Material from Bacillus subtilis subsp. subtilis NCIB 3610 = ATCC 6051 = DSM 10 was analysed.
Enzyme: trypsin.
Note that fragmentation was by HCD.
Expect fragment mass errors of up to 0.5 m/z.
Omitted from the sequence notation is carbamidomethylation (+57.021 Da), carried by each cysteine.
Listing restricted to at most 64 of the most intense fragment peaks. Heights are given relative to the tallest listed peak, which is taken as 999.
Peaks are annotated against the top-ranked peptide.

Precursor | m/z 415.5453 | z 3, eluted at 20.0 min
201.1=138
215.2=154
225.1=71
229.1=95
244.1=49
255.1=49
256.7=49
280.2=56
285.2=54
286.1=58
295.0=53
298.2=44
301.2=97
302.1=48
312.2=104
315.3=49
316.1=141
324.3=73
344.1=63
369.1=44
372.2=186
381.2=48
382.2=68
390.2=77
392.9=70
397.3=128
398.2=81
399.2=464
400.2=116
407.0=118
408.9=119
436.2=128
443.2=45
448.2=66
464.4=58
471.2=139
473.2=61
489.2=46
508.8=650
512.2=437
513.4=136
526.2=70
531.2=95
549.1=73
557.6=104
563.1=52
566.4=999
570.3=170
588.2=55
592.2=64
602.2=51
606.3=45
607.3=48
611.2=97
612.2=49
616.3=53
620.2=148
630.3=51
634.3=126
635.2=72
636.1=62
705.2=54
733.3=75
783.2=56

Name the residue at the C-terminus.
It is arginine (R).

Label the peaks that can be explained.
408.9	y(6)++
473.2	y(7)++ +E
316.1	y(7)+++
508.8	y(8)++ +A
566.4	y(9)++ +D
229.1	b(2)+ +ID
471.2	b(8)++
286.1	y(2)-H2O+
201.1	a(2)+

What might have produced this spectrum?
IDAEQEVRER
Posterior probability: 0.99
Competing matches: none

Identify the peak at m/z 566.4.
That peak, m/z 566.4, is y(9)++: the last 9 residues (DAEQEVRER), charge 2+.

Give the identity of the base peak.
What appears at m/z 566.4 is y(9)++, namely the last 9 residues (DAEQEVRER), charge 2+.

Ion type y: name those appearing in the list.
y6, y7, y8 and y9.